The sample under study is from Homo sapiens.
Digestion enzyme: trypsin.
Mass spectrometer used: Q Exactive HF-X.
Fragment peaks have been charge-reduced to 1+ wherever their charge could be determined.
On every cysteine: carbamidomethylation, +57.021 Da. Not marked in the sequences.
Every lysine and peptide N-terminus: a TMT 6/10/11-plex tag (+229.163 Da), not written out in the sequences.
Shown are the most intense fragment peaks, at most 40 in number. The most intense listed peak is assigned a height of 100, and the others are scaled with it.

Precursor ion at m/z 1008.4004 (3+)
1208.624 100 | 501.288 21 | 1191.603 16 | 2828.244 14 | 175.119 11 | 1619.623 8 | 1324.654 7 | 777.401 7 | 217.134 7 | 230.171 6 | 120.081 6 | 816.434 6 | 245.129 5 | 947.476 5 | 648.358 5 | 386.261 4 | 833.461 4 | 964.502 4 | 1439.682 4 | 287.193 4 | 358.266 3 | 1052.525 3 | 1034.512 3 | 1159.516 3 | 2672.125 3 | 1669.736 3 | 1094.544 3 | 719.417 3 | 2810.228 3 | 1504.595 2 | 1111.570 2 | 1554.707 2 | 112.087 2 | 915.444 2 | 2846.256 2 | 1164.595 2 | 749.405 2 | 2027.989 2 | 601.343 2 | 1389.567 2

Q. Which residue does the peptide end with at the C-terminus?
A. R, arginine.

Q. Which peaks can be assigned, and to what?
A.
175.119: y1 +R
719.417: y6
833.461: y7 +N
964.502: y8 +M
1111.570: y9 +F
1208.624: y10 +P
287.193: b1 +G
386.261: b2 +V
501.288: b3 +D
648.358: b4 +F
777.401: b5 +E
601.343: y5-NH3
816.434: y7-NH3
947.476: y8-NH3
1094.544: y9-NH3
1191.603: y10-NH3
358.266: a2
749.405: a5
217.134: PF-CO internal
245.129: PF internal
112.087: imm R-NH3
120.081: imm F
230.171: cleaved tag

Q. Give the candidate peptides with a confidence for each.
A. GVDFES[Phospho]S[Phospho]EDDDDDPFMNTSSLRR, probability 99%